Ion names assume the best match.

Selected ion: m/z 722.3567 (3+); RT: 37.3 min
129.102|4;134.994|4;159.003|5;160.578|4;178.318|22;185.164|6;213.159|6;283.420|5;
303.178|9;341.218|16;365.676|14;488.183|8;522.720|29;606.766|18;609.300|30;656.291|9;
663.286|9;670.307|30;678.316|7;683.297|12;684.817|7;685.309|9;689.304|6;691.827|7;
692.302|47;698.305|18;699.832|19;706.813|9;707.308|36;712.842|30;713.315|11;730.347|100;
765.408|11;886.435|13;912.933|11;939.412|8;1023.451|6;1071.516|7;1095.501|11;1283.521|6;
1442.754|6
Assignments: 185.164 a2 | 213.159 b2 | 303.178 y2 | 341.218 b3 | 365.676 y6(2+) | 713.315 y6-NH3 | 730.347 y6 | 886.435 y8 | 912.933 y17(2+) | 1071.516 y10
Top hit: VLQPGEVDQQGQGVPQSDQR, 0.90
PTMs: none | Chemical formula: C89H145N29O34 | Calculated mass: 2164.0509 Da | Mass error: -1.2 ppm | Intensity explained: 31% | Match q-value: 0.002 | Order taken from the database: V1-L2, P4-Q10, G11-Q12, G13-V14, P15-D18, Q19-R20

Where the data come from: Species listed for the study: Yarrowia lipolytica and Rhodotorula toruloides. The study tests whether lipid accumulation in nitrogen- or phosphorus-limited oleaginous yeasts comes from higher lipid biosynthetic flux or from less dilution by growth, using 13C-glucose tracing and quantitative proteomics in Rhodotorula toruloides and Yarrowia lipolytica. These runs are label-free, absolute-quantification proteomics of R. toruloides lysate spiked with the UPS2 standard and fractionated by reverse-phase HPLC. Recorded for this sample: strain: IFO0880; material: cells; method: label-free data-dependent acquisition, Orbitrap Fusion Lumos. For digestion, trypsin was used. Tandem mass spectra were obtained by HCD.